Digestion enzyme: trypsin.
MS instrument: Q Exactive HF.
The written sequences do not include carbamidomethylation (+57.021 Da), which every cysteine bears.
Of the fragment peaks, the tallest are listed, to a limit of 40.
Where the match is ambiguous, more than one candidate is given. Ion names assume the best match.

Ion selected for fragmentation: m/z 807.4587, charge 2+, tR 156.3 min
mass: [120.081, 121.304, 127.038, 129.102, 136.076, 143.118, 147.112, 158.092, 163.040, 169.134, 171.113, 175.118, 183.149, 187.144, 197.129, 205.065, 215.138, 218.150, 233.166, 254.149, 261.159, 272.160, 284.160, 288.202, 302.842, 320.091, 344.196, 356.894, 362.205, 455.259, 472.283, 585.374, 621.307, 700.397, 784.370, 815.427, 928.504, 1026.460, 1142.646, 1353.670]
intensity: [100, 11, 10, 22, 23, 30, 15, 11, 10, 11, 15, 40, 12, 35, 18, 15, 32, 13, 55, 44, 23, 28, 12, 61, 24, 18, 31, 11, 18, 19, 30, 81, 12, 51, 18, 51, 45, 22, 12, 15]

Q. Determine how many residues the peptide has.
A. 15 residues in total.

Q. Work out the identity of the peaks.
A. 585.374 = y5, 700.397 = y6, 815.427 = y7, 928.504 = y8, 254.149 = b3-H2O, 175.118 = y1, 187.144 = LT-CO internal, 215.138 = LT internal, 143.118 = a2, 472.283 = b5, 272.160 = b3, 455.259 = y4-NH3, 197.129 = LT-H2O internal, 171.113 = b2, 1142.646 = b11, 158.092 = y1-NH3

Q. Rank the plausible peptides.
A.
#1 GLTLSTLLN[Deamidated]DLPISR (prob. 99%)

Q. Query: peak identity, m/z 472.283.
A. The peak at m/z 472.283 is assigned to b5, which represents the first 5 residues (GLTLS), charge 1+.